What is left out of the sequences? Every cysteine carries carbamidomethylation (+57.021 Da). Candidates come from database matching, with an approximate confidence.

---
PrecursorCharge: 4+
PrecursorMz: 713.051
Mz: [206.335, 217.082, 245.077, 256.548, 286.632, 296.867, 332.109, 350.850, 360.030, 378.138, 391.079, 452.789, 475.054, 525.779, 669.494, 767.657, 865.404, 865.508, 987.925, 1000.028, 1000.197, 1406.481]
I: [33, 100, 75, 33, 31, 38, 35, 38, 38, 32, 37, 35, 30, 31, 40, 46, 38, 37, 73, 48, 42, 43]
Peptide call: DESSLNDNNDNDNSKDREETSSHAR (confidence 60%); alternatively something unlisted (confidence 40%)
Neutral mass: 2848.175 Da
Marked peaks: 217.08 -> a2; 245.08 -> b2; 332.11 -> b3; 987.93 -> y17(2+)

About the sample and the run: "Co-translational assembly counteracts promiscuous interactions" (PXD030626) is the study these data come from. Source species: Saccharomyces cerevisiae. Sample details: material: affinity pull-down eluate. Protein digestion was performed with trypsin. Acquired on Orbitrap Fusion Lumos. Peaks come from MaxQuant's processed lists, in which most multiply charged fragments are given as 1+.